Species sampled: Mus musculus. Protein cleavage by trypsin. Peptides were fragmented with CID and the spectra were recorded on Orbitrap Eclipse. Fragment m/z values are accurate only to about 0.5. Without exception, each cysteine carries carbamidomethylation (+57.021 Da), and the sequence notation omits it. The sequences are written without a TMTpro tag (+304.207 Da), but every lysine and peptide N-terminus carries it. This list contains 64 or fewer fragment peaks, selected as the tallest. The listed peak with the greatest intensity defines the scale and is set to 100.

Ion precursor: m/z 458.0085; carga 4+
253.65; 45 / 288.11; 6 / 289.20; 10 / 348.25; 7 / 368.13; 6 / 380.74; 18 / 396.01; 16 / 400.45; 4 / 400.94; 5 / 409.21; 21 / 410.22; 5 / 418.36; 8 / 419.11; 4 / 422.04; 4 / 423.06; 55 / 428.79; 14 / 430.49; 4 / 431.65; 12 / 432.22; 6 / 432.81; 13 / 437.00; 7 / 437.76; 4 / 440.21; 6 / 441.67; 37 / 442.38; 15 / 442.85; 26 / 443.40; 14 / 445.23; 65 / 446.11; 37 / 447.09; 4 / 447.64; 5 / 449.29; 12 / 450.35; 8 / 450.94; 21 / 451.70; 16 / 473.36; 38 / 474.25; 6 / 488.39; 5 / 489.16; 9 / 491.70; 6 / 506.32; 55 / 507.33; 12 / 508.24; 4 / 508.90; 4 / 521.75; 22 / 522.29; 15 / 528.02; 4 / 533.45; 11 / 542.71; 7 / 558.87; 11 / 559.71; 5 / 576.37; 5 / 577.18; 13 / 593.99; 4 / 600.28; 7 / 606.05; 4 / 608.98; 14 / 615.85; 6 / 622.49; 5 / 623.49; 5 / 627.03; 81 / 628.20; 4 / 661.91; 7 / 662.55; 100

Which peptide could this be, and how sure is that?
GRPSQDPPLAPPHR
Match confidence: 0.99

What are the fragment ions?
b10(2+) 662.55, b9(2+) 627.03, y4 506.32, y4(2+) 253.65, b6(2+) 473.36, b7(2+) 521.75, y3 409.21, y5 577.18, y4 isotope 507.33, y5(2+) 289.20, y3 isotope 410.22

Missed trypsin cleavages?
No, none.

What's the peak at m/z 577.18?
The annotation at m/z 577.18 is y5, which stands for the last 5 residues (APPHR), charge 1+.